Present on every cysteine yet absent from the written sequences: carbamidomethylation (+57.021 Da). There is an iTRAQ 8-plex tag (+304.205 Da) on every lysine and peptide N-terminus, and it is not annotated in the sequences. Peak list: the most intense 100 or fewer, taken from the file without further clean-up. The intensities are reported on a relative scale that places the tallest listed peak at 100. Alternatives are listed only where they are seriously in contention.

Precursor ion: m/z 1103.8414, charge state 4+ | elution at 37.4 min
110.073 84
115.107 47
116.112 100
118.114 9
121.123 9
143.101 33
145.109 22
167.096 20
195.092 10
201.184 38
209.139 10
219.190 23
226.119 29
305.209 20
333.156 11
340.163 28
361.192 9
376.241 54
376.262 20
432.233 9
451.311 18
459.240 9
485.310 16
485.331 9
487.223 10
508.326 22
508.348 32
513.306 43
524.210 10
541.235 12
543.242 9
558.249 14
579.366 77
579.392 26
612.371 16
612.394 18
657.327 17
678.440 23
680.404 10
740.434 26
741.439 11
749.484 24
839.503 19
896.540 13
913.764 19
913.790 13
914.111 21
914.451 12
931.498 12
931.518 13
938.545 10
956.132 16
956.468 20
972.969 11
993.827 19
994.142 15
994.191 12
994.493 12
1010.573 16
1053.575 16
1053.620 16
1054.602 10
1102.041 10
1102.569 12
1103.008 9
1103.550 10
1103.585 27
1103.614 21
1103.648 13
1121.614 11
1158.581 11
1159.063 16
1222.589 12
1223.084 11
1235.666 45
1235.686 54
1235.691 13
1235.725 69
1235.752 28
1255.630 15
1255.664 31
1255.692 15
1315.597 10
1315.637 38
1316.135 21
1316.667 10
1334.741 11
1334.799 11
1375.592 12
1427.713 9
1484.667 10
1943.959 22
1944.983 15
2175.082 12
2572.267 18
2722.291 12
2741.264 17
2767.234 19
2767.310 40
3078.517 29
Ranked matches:
1. AHVQVVDSN(deam)GDRVFDEELQEGHVLVVPQNFAVAGK [95%]
Modified residues: deamidation on N9; Calculated mass: 4411.3022 Da; Intensity explained: 47%; Bonds covered: 24 of 34; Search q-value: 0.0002; Neutral mass: 4411.336 Da; Residues the ladder does not order: A1-H2, V6-D7, S8-N9, G10-D11, R12-D15, E20-G21, P27-Q28
Fragment annotation: reporter at 116.112 | immonium H at 110.073 | y3 at 579.366 | reporter at 115.107 | b2 at 513.306 | b22 at 2767.310 | b21 2+ at 1315.637 | y2 at 508.348 | b9 at 1255.664 | b25 at 3078.517 | internal PQN at 340.163 | b4 at 740.434 | y5 at 749.484 | y4 at 678.440 | b33-H2O 2+ at 1943.959 | b21 2+ isotope at 1316.135 | cleaved tag at 305.209 | b23 3+ isotope at 956.468 | b24 3+ at 993.827 | b5 at 839.503 | y1 at 451.311 | b3 at 612.371 | a2 at 485.310 | b7 at 1053.575 | b23 3+ at 956.132 | y7 at 1010.573 | y9 at 1235.691 | y6 at 896.540 | b19 2+ at 1222.589 | b18 2+ at 1158.581 | b15 2+ at 972.969 | b19 2+ isotope at 1223.084 | y8-NH3 at 1121.614 | y10 at 1334.799 | internal NFA at 333.156 | b4 isotope at 741.439 | b17 2+ at 1102.041 | reporter at 118.114 | b11 at 1427.713

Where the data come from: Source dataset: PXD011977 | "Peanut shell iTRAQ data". The sample is from Arachis hypogaea. The sample: run type: fraction series; material: shell; extract: high-pH reversed-phase peptide fraction; itraq channels: mixed treatment conditions. Cleavage enzyme: trypsin. Acquired on TripleTOF 5600.